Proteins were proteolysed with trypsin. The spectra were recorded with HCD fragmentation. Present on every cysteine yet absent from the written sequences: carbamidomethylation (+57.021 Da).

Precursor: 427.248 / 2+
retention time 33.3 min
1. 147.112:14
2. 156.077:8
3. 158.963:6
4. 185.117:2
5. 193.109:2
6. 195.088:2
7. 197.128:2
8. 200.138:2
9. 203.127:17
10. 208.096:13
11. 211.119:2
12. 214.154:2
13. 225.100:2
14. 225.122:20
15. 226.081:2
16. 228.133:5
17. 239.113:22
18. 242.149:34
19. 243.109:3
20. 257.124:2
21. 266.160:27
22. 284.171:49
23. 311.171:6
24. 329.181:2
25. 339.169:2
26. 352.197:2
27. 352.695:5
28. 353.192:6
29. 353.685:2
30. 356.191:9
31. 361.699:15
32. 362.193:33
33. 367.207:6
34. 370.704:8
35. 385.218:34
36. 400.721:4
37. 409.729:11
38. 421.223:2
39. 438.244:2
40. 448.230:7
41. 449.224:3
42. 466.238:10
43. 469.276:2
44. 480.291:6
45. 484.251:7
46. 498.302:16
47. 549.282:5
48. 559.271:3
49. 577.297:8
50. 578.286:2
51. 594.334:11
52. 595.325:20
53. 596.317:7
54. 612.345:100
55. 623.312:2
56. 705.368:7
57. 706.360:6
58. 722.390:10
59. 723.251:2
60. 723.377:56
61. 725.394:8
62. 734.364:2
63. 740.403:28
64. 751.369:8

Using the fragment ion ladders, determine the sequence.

Precursor at m/z 427.248 and 2+, hence neutral mass 852.481 Da.

Series: y; read from: C-terminus; start: water plus a proton (19.018):
y1 147.112: +128.094 = K
y2 284.171: +137.059 = H
y3 385.218: +101.047 = T
y4 498.302: +113.084 = L/I
y5 612.345: +114.043 = N
y6 740.403: +128.058 = Q
The whole peptide (MH+) lies 113.09 above the last y ion, matching L/I

b series, N-terminal end first, starting from the mass of a proton (1.007):
b2 242.149: +241.142 = possibly L/I + Q (order not shown)
b3 356.191: +114.042 = N
b4 469.276: +113.085 = L/I
Gap between the last b ion and the whole peptide (MH+, less water): 366.20 = residues not identified by this step

We match the spectrum to LQNLTHK, calculated mass 852.482 Da. Caveat: nothing in these steps tells L from I.

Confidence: confident, 99%
Matched peaks:
- 147.11: y(1)
- 200.14: int NL-CO
- 211.12: int TH-CO
- 214.15: a(2)
- 225.12: b(2)-NH3
- 228.13: int NL
- 239.11: int TH
- 242.15: b(2)
- 243.11: int QN
- 266.16: y(2)-H2O
- 284.17: y(2)
- 311.17: int NLT-H2O
- 329.18: int NLT
- 339.17: b(3)-NH3
- 352.20: int LTH
- 356.19: b(3)
- 361.70: y(6)-H2O²⁺
- 362.19: y(6)-NH3²⁺
- 367.21: y(3)-H2O
- 370.70: y(6)²⁺
- 385.22: y(3)
- 466.24: int NLTH
- 469.28: b(4)
- 480.29: y(4)-H2O
- 498.30: y(4)
- 594.33: y(5)-H2O
- 612.35: y(5)
- 722.39: y(6)-H2O
- 723.38: y(6)-NH3
- 740.40: y(6)